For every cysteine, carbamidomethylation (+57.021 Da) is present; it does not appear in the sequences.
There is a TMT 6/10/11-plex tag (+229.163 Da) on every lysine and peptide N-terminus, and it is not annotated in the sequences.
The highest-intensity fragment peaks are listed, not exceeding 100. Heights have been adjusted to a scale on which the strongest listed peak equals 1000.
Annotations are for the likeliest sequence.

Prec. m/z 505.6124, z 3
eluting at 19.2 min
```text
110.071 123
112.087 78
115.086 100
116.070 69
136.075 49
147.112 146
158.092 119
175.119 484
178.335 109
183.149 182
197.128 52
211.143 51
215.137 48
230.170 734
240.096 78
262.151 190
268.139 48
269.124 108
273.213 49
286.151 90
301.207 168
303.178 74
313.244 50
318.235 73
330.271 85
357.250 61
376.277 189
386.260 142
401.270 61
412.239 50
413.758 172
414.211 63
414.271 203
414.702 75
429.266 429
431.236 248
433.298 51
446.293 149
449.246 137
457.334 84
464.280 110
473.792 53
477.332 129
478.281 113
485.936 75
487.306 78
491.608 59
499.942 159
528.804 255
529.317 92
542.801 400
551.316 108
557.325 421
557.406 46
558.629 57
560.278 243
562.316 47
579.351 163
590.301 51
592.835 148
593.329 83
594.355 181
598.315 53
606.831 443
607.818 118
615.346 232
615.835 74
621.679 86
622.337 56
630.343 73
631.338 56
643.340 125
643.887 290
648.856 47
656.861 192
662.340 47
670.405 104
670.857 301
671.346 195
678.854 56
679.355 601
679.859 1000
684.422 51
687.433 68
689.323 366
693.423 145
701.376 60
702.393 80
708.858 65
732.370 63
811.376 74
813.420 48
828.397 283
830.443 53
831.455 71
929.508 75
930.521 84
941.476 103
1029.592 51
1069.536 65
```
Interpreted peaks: 175.119: y1 +R, 303.178: y2 +Q, 431.236: y3 +Q, 560.278: y4 +E, 689.323: y5 +E, 607.818: y9 2+, 301.207: b1 +A, 429.266: b2 +Q, 557.325: b3 +Q, 670.405: b4 +L, 413.758: b5 2+ +R, 478.281: b6 2+ +E, 542.801: b7 2+ +E, 606.831: b8 2+ +Q, 670.857: b9 2+ +Q, 158.092: y1-NH3, 286.151: y2-NH3, 414.211: y3-NH3, 828.397: y6-NH3, 414.702: y6-NH3 2+, 941.476: y7-NH3, 1069.536: y8-NH3, 412.239: b2-NH3, 598.315: b8-NH3 2+, 662.340: b9-NH3 2+, 273.213: a1, 401.270: a2, 499.942: p-NH3 3+, 112.087: immonium R-NH3, 230.170: whole tag
Candidates, best first:
1. AQQLREEQQR - 0.99
Modifications: only the fixed ones
Formula: C59[13C]4H108N21[15N]O21
Calculated monoisotopic mass: 1513.8164 Da
Precursor error: -0.7 ppm
Bonds covered: 9 of 9
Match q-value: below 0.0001
Source protein: Plectin (PLEC, Q15149)
Residues: 2664-2673
Neutral mass: 1513.815 Da

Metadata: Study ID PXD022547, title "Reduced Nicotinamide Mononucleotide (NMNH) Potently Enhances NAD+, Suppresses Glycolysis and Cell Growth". Biological source: Homo sapiens. The sample: material: cultured cells. The protein sample was treated with trypsin for digestion. Acquired on Orbitrap Fusion Lumos with HCD.